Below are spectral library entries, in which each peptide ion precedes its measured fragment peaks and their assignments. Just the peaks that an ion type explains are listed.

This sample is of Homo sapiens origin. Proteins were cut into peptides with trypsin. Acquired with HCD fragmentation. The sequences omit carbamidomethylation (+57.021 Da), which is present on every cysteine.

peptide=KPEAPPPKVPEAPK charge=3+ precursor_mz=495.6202
130.086 <24> y1-NH3,
147.113 <45> y1,
169.097 <12> b3-H2O++,
195.113 <7> internal PP,
197.128 <8> internal VP,
199.108 <24> internal PE-CO,
209.129 <7> b2-NH3,
226.155 <55> b2,
227.103 <48> internal PE,
244.165 <86> y2,
262.148 <20> b5++,
271.153 <15> y5++,
298.140 <58> internal PEA,
315.202 <33> y3,
323.208 <21> internal PPK,
395.192 <8> internal PEAP,
397.208 <7> internal VPEA,
409.208 <12> b4-NH3,
420.260 <17> internal PPPK,
426.235 <87> b4,
444.245 <8> y4,
472.782 <6> b9++,
481.787 <22> y9++,
519.329 <7> internal PPPKV,
523.287 <62> b5,
530.313 <18> y10++,
541.298 <100> y5,
620.340 <13> b6,
622.356 <10> y6-H2O,
640.367 <21> y6,
717.391 <9> b7,
768.461 <10> y7,
845.489 <7> b8,
865.514 <28> y8,
962.568 <21> y9,
1059.620 <11> y10
Chance of being right: 0.99

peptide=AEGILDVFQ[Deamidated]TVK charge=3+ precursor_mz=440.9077
120.081 <35> Imm-F,
129.102 <3> y1-H2O,
130.086 <2> y1-NH3,
143.118 <12> internal GI-CO,
147.113 <10> y1,
171.112 <4> internal GI,
173.092 <5> a2,
201.087 <12> b2,
229.120 <3> internal LD,
246.181 <3> y2,
247.144 <3> internal VF,
249.123 <4> internal FQ[Deamidated]-CO,
258.109 <18> b3,
277.118 <3> internal FQ[Deamidated],
300.157 <6> internal EGI,
312.175 <21> y5++,
343.196 <21> a4,
347.230 <20> y3,
361.707 <5> y6++,
371.193 <21> b4,
378.168 <3> internal FQ[Deamidated]T,
399.225 <10> internal GILD,
456.281 <5> a5,
458.263 <6> y4-H2O,
476.272 <27> y4,
484.279 <6> b5,
581.292 <4> b6-H2O,
599.307 <31> b6,
623.342 <100> y5,
722.409 <13> y6,
837.432 <5> y7,
950.528 <4> y8
Chance of being right: 0.99